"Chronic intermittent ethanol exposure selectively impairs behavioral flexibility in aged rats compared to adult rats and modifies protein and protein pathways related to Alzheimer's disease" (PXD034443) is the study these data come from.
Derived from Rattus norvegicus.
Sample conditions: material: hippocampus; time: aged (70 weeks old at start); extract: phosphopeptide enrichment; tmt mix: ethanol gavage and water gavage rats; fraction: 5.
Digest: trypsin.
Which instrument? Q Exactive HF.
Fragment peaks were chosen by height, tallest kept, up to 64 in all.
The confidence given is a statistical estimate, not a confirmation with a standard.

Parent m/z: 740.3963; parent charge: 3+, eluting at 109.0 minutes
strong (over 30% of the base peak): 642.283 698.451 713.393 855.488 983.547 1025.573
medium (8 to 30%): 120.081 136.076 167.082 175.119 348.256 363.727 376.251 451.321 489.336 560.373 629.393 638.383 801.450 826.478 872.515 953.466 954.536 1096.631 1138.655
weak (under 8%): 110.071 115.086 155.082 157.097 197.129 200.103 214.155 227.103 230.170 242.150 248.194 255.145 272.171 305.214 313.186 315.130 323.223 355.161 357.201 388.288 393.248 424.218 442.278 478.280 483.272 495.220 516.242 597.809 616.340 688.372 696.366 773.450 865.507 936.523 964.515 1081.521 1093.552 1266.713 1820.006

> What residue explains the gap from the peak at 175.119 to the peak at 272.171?
Subtraction gives 97.052, which matches the residue mass of proline (P) (97.053).

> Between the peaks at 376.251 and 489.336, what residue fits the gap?
Subtraction gives 113.085, which matches the residue mass of leucine or isoleucine (L/I) (113.084).

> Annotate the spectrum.
175.119 -> y1 +R | 272.171 -> y2 +P | 442.278 -> y4 +GL | 616.340 -> y6 +SS | 713.393 -> y7 +P | 357.201 -> y7 2+ | 826.478 -> y8 +L | 954.536 -> y9 +Q | 1025.573 -> y10 +A | 1138.655 -> y11 +L | 1266.713 -> y12 +Q | 376.251 -> b1 +(+304.21)-A | 489.336 -> b2 +L | 560.373 -> b3 +A | 953.466 -> b6 +S(+79.97)PE | 1081.521 -> b7 +Q | 255.145 -> y2-NH3 | 696.366 -> y7-NH3 | 936.523 -> y9-H2O | 629.393 -> b4-H3PO4 | 855.488 -> b6-H3PO4 | 983.547 -> b7-H3PO4 | 1096.631 -> b8-H3PO4 | 348.256 -> a1 | 200.103 -> int AQ | 214.155 -> int QL-CO | 227.103 -> int PE | 242.150 -> int QL | 313.186 -> int QLA | 355.161 -> int PEQ | 305.214 -> intact tag

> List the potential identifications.
- (+304.21)-ALAS(+79.97)PEQLAQLPSSGLPR	99%